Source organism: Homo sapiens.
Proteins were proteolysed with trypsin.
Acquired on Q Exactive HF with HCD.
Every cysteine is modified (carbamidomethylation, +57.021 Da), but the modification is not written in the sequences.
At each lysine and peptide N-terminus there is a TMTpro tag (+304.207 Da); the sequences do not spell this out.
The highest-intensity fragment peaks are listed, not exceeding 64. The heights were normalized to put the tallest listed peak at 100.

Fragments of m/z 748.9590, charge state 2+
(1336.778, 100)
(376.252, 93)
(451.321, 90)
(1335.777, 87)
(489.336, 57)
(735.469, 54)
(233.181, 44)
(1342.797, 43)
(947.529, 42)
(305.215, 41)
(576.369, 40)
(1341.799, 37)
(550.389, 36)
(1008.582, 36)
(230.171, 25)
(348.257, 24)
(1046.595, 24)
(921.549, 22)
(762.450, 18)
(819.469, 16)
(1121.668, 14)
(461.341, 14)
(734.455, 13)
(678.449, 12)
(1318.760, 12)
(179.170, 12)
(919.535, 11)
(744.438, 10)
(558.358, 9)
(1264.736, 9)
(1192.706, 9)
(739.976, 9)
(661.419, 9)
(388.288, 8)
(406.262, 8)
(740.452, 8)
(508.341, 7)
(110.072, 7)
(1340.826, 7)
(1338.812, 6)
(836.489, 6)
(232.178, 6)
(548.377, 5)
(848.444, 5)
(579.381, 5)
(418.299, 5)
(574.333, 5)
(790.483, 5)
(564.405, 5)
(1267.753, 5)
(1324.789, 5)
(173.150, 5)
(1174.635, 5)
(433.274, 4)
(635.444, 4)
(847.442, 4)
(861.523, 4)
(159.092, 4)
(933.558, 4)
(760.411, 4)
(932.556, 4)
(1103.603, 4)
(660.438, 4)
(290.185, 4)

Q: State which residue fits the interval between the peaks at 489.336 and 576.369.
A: Gap of 87.033 observed, consistent with residue mass 87.032 for serine (S).

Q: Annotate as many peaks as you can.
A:
ion	m/z
y1 +K	451.321
y2 +V	550.389
y3 +Q	678.449
y4 +G	735.469
y5 +W	921.549
y6 +S	1008.582
y7 +I	1121.668
b1 +A	376.252
b2 +I	489.336
b3 +S	576.369
b4 +W	762.450
b5 +G	819.469
b6 +Q	947.529
b7 +V	1046.595
y3-H2O	660.438
y3-NH3	661.419
b3-H2O	558.358
b4-H2O	744.438
a1	348.257
a2	461.341
a3	548.377
a4	734.455
a6	919.535
prec-NH3++	740.452
Imm-W	159.092
intact tag	305.215

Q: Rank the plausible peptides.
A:
* AISWGQVK | high, 99%

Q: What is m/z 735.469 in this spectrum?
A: It is y4 at m/z 735.469: the last 4 residues (GQVK), charge 1+.

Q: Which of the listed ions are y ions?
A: y1, y2, y3, y4, y5, y6 and y7.

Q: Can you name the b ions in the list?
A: b1, b2, b3, b4, b5, b6 and b7.

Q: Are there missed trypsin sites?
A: Zero missed sites.